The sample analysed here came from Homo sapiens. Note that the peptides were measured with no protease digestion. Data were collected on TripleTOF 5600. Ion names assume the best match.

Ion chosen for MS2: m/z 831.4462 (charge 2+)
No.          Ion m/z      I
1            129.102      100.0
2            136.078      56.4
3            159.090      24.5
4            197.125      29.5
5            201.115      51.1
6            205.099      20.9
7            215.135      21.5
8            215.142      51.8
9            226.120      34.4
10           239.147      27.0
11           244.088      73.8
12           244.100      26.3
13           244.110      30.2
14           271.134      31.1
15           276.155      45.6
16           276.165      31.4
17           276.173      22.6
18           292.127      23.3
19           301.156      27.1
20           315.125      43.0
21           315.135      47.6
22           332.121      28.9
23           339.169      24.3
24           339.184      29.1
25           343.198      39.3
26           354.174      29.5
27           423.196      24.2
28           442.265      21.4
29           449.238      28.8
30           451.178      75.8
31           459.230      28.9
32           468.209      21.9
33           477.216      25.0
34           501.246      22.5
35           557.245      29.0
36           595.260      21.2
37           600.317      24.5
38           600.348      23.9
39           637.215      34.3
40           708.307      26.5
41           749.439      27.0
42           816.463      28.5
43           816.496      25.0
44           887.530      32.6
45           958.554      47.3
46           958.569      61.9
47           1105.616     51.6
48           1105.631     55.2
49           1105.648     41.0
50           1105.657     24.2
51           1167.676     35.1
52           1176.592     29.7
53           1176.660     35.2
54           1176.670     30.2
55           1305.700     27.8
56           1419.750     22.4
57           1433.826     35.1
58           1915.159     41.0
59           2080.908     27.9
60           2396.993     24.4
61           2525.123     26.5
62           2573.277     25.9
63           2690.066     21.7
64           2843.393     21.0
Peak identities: {"y2 +KE": 276.155, "y8": 816.496, "y9 +A": 887.530, "y10 +A": 958.554, "y11 +F": 1105.631, "y12 +A": 1176.660, "y13 +E": 1305.700, "y14 +N": 1419.750, "b5": 557.245, "b3-H2O": 339.169, "b4-H2O": 468.209, "a2": 215.142}
Call: EINEAFAAVSAAIVKE
ID confidence: 0.99
Lower-ranked matches: none found
Chemical formula: C74H120N18O25 | Theoretical neutral mass: 1660.8672 Da | Bonds covered: 8 of 15 | Protein's organism: Homo sapiens | Residues the ladder does not order: E1-I2, V9-V14, K15-E16